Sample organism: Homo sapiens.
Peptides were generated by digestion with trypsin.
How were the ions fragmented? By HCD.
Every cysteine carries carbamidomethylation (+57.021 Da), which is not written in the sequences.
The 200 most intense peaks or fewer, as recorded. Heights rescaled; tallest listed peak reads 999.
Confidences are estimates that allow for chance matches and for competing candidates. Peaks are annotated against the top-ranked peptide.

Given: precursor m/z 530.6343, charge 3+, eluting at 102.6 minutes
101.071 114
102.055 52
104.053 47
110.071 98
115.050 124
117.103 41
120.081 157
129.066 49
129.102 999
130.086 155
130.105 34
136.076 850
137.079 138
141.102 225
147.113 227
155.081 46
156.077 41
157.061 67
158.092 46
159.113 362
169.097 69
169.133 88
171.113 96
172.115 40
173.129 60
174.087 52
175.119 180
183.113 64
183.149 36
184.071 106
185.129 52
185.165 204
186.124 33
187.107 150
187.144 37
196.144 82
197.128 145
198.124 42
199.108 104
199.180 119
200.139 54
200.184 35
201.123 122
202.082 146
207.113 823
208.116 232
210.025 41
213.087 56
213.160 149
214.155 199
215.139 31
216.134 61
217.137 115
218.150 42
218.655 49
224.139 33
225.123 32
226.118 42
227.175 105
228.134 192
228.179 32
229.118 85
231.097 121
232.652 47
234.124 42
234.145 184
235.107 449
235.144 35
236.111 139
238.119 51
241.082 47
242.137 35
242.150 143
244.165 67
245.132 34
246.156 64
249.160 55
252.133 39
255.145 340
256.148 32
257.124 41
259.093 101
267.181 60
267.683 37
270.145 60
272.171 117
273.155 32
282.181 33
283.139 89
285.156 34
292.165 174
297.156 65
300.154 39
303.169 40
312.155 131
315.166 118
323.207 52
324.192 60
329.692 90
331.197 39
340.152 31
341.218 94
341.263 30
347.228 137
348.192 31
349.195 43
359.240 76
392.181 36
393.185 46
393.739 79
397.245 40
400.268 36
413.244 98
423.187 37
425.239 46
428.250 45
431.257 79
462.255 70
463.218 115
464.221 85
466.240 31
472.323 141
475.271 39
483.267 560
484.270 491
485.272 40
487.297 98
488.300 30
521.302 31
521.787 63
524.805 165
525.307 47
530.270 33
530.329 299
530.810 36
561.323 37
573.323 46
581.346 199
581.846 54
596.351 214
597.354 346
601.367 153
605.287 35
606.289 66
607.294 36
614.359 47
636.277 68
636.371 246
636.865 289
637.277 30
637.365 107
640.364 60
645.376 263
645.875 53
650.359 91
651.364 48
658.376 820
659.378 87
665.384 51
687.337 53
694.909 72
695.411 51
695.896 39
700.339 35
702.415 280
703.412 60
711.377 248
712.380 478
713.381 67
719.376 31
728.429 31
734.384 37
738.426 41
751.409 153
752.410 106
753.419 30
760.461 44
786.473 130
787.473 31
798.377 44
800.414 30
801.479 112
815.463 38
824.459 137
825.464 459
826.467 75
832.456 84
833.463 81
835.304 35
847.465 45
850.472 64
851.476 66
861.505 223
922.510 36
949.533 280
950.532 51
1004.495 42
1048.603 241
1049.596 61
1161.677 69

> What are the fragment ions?
101.071: Q immonium, 115.050: b2, 129.102: y1-H2O, 130.086: y1-NH3, 130.105: y1-H2O 13C, 136.076: Y immonium, 137.079: Y immonium 13C, 147.113: y1, 174.087: a3, 184.071: b3-H2O, 202.082: b3, 216.134: y2-H2O, 234.145: y2, 283.139: b4-H2O, 297.156: internal SVQ-H2O, 312.155: internal PVD, 315.166: internal SVQ, 329.692: y6 2+, 341.218: internal VQI, 347.228: y3, 393.739: y7 2+, 425.239: internal PVDL, 428.250: internal SVQI, 462.255: y4, 475.271: y8 2+, 524.805: y9 2+, 525.307: y9 2+ 13C, 561.323: y5, 581.346: y10 2+, 581.846: y10 2+ 13C, 636.371: y11-H2O 2+, 636.865: y11-NH3 2+, 637.365: y11-NH3 2+ 13C, 640.364: y6-H2O, 645.376: y11 2+, 645.875: y11 2+ 13C, 658.376: y6, 659.378: y6 13C, 694.909: y12 2+, 695.411: y12 2+ 13C, 738.426: y13 2+, 786.473: y7, 787.473: y7 13C, 949.533: y8, 950.532: y8 13C, 1048.603: y9, 1161.677: y10

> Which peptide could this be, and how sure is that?
GGSVQIVYKPVDLSK
Estimated probability: 99%

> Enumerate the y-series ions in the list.
y1, y2, y3, y4, y5, y6, y7, y8, y9, y10, y11, y12 and y13.

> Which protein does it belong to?
Microtubule-associated protein tau (MAPT, P10636), residues 620 to 634.